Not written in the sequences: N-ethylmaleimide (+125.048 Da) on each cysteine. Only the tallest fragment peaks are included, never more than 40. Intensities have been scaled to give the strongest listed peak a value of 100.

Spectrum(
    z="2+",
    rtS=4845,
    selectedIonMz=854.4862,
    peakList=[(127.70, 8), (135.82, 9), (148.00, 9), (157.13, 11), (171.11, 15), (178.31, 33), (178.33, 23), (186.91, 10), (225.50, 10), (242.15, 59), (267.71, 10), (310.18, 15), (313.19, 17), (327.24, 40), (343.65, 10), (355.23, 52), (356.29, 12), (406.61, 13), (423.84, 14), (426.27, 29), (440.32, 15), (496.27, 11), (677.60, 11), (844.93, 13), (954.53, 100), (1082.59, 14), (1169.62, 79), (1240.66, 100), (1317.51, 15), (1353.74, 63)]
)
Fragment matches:
mz,ion
310.18,y2 +YK
954.53,y8
1082.59,y9 +Q
1169.62,y10 +S
1240.66,y11 +A
1353.74,y12 +I
171.11,b2 +LG
242.15,b3 +A
355.23,b4 +I
327.24,a4
Candidate sequences:
1. LGAIIASQPFLTSVYK, probability 0.99
PTMs: none
Monoisotopic mass: 1706.9607 Da
Share of listed intensity explained: 65%
Cleavages seen: 8 of 15
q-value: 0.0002
Order not fixed by the main ion series: L1-G2, P9-V14, Y15-K16

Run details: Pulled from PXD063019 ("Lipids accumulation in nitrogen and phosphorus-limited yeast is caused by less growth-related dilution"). Species listed for the study: Yarrowia lipolytica and Rhodotorula toruloides. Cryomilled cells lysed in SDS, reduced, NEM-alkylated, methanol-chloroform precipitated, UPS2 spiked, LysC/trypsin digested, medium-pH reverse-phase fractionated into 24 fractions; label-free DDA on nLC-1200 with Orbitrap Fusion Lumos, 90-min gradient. Conditions of this sample: strain: IFO0880; material: cells; method: label-free data-dependent acquisition, Orbitrap Fusion Lumos. Proteins were subjected to digestion with trypsin. Note that fragmentation was by HCD.